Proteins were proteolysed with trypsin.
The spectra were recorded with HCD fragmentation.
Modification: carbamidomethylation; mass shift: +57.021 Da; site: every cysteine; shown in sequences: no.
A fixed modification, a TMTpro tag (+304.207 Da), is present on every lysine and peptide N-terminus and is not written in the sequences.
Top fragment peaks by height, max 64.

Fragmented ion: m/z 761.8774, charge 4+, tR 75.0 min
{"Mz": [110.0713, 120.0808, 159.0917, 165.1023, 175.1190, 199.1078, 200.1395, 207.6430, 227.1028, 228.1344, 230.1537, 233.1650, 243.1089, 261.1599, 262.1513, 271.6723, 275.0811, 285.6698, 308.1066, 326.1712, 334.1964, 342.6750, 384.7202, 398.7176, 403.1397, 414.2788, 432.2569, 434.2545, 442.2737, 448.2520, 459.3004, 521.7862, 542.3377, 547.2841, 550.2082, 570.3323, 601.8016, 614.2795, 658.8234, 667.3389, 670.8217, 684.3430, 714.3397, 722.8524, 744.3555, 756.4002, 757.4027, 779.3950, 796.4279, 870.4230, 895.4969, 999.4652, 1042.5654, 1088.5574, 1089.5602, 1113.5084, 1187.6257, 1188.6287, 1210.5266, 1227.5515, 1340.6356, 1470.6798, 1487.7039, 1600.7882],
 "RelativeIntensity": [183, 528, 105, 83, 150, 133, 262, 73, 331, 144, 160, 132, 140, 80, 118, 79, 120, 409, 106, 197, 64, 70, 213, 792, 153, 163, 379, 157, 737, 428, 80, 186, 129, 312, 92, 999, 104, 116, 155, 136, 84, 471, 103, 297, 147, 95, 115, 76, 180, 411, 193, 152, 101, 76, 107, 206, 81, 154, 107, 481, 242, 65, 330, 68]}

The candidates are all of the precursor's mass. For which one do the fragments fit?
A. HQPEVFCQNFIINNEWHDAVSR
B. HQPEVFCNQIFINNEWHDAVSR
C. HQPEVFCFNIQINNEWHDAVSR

The answer is HQPEVFCNQIFINNEWHDAVSR, option B. Matched ions (b and y): 26 for A, 30 for B and 24 for C.

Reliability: 0.99
Identified fragments:
* 110.07 = imm(H)
* 120.08 = imm(F)
* 159.09 = imm(W)
* 175.12 = y1
* 199.11 = int PE-CO
* 200.14 = int IN-CO
* 227.10 = int PE
* 228.13 = int IN
* 233.17 = int IF-CO
* 243.11 = int NQ
* 261.16 = int IF
* 262.15 = y2
* 275.08 = int CN
* 285.67 = b2++
* 308.11 = int FC
* 326.17 = int PEV
* 334.20 = b3++
* 342.68 = y6++
* 398.72 = b4++
* 403.14 = int CNQ
* 414.28 = a1
* 432.26 = y4
* 442.27 = b1
* 448.25 = b5++
* 521.79 = b6++
* 542.34 = a2
* 547.28 = y5
* 550.21 = int FCNQ
* 570.33 = b2
* 601.80 = b7++
* 614.28 = y10++
* 658.82 = b8++
* 670.82 = y11++
* 684.34 = y6
* 714.34 = b9-NH3++
* 722.85 = b9++
* 744.36 = y12++
* 779.40 = b10++
* 796.43 = b4
* 870.42 = y7
* 895.50 = b5
* 999.47 = y8
* 1042.57 = b6
* 1113.51 = y9
* 1210.53 = y10-NH3
* 1227.55 = y10
* 1340.64 = y11
* 1470.68 = y12-NH3
* 1487.70 = y12
* 1600.79 = y13